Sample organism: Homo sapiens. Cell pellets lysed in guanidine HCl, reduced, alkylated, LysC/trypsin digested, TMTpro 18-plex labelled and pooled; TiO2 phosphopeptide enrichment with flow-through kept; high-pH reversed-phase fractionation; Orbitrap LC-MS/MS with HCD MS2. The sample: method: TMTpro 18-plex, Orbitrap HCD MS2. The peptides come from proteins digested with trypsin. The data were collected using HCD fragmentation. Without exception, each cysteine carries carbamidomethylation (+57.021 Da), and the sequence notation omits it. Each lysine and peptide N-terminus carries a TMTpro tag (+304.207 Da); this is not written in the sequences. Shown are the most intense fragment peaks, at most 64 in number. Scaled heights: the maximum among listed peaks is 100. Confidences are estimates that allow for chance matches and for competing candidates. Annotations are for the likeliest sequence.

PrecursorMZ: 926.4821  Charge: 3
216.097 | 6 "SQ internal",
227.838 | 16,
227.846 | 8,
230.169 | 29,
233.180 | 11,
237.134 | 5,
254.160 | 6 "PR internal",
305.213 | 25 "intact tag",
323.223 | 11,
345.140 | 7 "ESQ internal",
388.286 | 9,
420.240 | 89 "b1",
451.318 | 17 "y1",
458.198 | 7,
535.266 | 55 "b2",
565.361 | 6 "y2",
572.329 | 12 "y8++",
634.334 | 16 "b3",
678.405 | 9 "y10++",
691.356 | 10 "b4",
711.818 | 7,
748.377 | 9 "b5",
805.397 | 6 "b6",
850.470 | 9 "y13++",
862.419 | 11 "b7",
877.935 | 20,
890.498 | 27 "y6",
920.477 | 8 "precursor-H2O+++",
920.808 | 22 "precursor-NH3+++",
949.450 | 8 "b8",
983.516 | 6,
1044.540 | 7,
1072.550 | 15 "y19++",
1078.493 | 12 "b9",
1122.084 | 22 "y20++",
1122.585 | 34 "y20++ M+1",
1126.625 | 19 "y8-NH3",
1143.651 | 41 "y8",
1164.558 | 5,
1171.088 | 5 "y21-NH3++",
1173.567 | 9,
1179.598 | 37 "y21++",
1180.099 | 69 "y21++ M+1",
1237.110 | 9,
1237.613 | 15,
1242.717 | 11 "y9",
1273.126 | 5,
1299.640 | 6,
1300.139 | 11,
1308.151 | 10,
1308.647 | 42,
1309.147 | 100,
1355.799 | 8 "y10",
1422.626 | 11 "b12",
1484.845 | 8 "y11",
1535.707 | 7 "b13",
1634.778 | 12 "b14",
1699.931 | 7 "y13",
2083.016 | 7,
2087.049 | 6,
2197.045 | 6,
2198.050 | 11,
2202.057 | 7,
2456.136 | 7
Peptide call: N(+0.98)DVGGGGSESQELVPRPGGNNK
How sure: confident
Mods: deamidation on N1
Molecular formula: C103[13C]14H191N31[15N]4O42
Theoretical neutral mass: 2776.4237 Da
Bonds covered: 16 of 21
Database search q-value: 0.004
Protein's organism: Homo sapiens
Neutral mass: 2776.424 Da
Order not shown by the fragments: S10-Q11, P15-R16, P17-N20